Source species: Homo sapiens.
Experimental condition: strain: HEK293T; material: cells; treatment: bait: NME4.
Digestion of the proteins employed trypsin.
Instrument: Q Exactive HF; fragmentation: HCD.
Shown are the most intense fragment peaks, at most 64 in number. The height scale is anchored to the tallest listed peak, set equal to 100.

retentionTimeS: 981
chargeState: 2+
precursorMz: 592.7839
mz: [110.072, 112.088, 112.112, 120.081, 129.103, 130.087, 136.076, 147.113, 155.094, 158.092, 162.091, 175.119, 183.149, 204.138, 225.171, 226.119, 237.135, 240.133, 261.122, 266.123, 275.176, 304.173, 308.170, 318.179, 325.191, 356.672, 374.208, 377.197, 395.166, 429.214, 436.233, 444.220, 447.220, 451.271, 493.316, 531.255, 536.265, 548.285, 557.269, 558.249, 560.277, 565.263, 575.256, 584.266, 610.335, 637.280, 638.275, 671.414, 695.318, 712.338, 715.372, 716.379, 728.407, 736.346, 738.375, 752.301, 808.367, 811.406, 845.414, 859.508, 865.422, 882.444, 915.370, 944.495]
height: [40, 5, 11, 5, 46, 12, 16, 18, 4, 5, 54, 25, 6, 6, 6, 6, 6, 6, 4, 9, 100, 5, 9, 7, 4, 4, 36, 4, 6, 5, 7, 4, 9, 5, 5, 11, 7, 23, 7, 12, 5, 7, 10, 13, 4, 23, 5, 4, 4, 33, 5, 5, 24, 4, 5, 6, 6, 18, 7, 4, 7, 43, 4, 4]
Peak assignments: [(175.12, "y1+ +R"), (377.20, "y3+ +MA"), (637.28, "y5+ +ME"), (752.30, "y6+ +N[Deamidated]"), (915.37, "y7+ +Y"), (548.29, "b4+"), (808.37, "b6+ +ME"), (158.09, "y1-NH3+"), (531.26, "b4-NH3+"), (584.27, "precursor-NH3++"), (112.09, "immonium R-NH3"), (136.08, "immonium Y")]
Proposed sequence: RIYN[Deamidated]MEMAR
Confidence in the match: high
Modifications: deamidation on N4 | Elemental formula: C49H81N15O15S2 | Calculated monoisotopic mass: 1183.5478 Da | Share of listed intensity explained: 17% | Cleavages seen: 5 of 8 | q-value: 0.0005 | Source protein: Small ribosomal subunit protein bS21m (MRPS21, P82921) | Observed mass: 1183.553 Da | Residues the ladder does not order: R1-I2, M5-E6, M7-A8